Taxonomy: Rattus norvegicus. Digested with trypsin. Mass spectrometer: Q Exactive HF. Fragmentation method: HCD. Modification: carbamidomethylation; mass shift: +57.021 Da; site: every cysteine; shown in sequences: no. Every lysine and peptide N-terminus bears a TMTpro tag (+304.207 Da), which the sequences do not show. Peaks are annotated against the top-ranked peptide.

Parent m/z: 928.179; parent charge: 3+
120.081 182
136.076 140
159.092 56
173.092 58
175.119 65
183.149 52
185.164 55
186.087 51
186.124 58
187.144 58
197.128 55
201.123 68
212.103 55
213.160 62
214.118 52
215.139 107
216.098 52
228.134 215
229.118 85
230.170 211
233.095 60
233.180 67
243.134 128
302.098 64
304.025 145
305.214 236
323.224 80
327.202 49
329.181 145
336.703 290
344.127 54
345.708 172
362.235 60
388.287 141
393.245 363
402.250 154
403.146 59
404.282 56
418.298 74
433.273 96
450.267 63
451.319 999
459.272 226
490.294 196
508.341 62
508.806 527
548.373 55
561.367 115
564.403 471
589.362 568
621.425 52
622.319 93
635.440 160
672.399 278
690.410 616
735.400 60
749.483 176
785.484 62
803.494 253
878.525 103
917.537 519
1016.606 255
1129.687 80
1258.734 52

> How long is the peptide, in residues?
Number of residues: 21.

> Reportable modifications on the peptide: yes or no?
No, there is none to report.

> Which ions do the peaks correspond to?
173.09: int. TA, 185.16: int. VL-28, 186.09: int. NA, 186.12: int. NV-28, 187.14: int. TL-28, 197.13: int. TL-18, 201.12: int. VT, 213.16: int. VL, 214.12: int. NV, 215.14: int. TL, 228.13: int. LN, 229.12: int. DL, 233.10: int. MT, 243.13: int. LE, 302.10: int. ADD, 305.21: intact tag, 327.20: int. LNV, 329.18: int. TLN, 362.24: b1, 403.15: int. TADD, 433.27: b2, 451.32: y1, 490.29: b3, 561.37: a4, 564.40: y2, 589.36: b4, 635.44: y3, 672.40: b5-18, 690.41: b5, 749.48: y4, 785.48: b6-18, 803.49: b6, 878.53: y5, 917.54: b7, 1016.61: b8, 1129.69: b9, 1258.73: b10

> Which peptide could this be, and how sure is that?
GAGVTLNVLEMTADDLENALK
Confidence: very high, 99%
Alternatives: none found

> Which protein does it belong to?
UDP-glucuronosyltransferase 1A7 (Ugt1a7, Q64633), residues 406 to 426 (shared; other genes: 10).

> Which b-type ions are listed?
b1, b2, b3, b4, b5, b6, b7, b8, b9 and b10.